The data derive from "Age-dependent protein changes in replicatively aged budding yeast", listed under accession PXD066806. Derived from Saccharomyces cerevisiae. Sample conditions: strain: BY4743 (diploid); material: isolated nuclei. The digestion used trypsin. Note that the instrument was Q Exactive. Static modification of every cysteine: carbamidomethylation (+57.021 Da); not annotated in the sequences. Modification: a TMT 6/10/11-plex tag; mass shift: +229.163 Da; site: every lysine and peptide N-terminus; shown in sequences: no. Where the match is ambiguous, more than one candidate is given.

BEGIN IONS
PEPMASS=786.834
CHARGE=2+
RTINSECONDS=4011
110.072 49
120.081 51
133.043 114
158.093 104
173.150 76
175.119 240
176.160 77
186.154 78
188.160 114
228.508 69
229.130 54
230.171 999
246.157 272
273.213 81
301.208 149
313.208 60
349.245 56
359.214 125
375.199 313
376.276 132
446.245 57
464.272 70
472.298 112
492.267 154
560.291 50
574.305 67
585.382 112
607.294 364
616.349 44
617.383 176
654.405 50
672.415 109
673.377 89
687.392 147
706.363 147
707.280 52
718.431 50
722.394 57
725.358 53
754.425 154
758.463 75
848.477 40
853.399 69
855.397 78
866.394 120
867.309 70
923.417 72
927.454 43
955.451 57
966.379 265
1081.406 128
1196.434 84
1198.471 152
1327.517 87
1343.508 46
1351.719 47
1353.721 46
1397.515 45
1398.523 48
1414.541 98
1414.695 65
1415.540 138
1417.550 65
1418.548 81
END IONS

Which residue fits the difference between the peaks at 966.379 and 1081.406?
Difference 115.027, in line with aspartate (D) (residue mass 115.027).

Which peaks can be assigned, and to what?
  120.081 Imm-F
  133.043 Imm-C(cam)
  158.093 y1-NH3
  175.119 y1
  229.130 y2-NH3
  230.171 whole tag
  246.157 y2
  349.245 a1
  375.199 y3
  464.272 a2
  492.267 b2
  607.294 b3
  706.363 b4
  707.280 y6
  866.394 b5
  867.309 y7
  923.417 b6
  966.379 y8
  1081.406 y9
  1196.434 y10
  1198.471 b8
  1327.517 b9

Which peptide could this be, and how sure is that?
FDDVCGCDEAR, 99%

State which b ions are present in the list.
b2, b3, b4, b5, b6, b8 and b9.